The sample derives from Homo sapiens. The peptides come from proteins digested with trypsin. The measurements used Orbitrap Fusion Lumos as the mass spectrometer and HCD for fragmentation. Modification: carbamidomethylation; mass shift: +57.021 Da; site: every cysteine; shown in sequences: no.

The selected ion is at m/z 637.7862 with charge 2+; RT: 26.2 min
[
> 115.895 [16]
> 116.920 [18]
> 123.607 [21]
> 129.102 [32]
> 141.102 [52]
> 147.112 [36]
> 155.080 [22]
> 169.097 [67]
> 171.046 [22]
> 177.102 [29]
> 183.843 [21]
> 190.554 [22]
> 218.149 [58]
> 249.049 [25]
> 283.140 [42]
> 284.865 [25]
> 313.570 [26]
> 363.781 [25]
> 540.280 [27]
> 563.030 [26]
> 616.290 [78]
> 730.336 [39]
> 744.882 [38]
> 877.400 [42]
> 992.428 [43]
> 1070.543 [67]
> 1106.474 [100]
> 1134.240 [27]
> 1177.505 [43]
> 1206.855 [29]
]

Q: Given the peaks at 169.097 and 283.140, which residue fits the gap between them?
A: The residue matching the gap of 114.043 is asparagine (N), residue mass 114.043.

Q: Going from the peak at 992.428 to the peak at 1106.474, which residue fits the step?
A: The gap comes to 114.046. The residue that fits is asparagine (N), residue mass 114.043.

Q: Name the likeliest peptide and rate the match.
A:
#1 PANDFNPDADAK (prob. 0.99)

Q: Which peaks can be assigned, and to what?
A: y1-H2O = 129.102, a2 = 141.102, y1 = 147.112, b2 = 169.097, y2 = 218.149, b3 = 283.140, y6 = 616.290, y7 = 730.336, y8 = 877.400, y9 = 992.428, y10 = 1106.474, y11 = 1177.505